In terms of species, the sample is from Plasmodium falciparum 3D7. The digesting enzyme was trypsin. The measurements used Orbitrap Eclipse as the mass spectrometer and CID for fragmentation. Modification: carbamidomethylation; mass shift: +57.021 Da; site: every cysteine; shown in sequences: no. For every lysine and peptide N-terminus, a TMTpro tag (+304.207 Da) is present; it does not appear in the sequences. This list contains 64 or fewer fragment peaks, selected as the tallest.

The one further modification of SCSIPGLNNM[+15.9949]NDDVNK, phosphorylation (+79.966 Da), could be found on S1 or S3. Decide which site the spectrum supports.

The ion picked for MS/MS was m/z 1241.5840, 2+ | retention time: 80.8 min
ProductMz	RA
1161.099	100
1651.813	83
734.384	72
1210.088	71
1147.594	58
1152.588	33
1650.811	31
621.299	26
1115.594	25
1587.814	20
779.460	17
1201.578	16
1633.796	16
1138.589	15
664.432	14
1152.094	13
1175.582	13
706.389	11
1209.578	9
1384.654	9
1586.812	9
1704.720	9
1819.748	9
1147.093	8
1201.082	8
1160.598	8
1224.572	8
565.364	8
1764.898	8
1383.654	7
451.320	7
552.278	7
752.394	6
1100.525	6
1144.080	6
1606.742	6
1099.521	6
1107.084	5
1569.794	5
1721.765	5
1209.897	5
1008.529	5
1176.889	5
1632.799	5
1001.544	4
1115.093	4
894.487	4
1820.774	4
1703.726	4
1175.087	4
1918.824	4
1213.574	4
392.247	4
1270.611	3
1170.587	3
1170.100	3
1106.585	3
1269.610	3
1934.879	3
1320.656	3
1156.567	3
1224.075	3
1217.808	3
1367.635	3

The site is S3, and the peptide is written SCS[+79.9663]IPGLNNM[+15.9949]NDDVNK. When tested against b1 at 392.247 and b2 at 552.278, the placement at S3 holds and the placement at S1 does not.

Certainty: almost certain, 99%
Interpreted peaks:
734.384 b4-H3PO4
1650.811 y12
621.299 b3-H3PO4
1115.594 b8-H3PO4
779.460 y4
1633.796 y12-NH3
664.432 y3
1384.654 y9 13C
1586.812 y12-CH4SO
565.364 y2
1383.654 y9
451.320 y1
552.278 b2
1100.525 b7 13C
1099.521 b7
1008.529 y6
1632.799 y12-H2O
1001.544 b7-H3PO4
894.487 y5
1703.726 b12
1213.574 b8
392.247 b1
1270.611 y8 13C
1269.610 y8